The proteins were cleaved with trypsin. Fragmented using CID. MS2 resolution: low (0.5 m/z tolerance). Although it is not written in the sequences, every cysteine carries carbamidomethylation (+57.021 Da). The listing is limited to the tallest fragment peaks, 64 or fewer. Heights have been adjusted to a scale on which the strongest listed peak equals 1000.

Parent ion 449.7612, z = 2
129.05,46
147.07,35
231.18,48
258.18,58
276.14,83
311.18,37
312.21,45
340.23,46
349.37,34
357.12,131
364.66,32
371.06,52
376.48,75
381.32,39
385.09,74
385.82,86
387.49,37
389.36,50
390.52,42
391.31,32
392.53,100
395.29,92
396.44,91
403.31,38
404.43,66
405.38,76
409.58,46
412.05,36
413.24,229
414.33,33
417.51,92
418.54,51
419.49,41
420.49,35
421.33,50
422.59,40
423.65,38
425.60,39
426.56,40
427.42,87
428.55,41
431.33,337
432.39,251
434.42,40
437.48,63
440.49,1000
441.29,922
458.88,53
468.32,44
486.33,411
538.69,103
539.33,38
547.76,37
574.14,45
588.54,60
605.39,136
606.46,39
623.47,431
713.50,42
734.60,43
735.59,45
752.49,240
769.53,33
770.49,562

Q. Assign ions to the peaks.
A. 440.49 -> precursor-H2O 2+ | 770.49 -> y6 | 623.47 -> y5 or b5 | 486.33 -> y4 | 752.49 -> b6 | 413.24 -> b3 | 605.39 -> b5-H2O or y5-H2O | 395.29 -> b3-H2O | 385.82 -> y6 2+ | 276.14 -> y2 or b2 | 389.36 -> y3 | 468.32 -> y4-H2O | 147.07 -> y1 | 414.33 -> b3 isotope

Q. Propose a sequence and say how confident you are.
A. KFHPLEK - very strong, 99%

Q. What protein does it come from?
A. Arginine repressor (argR, A6QH66), residues 70 to 76.

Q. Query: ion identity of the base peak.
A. The ion observed at m/z 440.49 is precursor-H2O 2+. It represents the whole peptide after loss of water.

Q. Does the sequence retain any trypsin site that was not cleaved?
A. It contains 1, located after K1.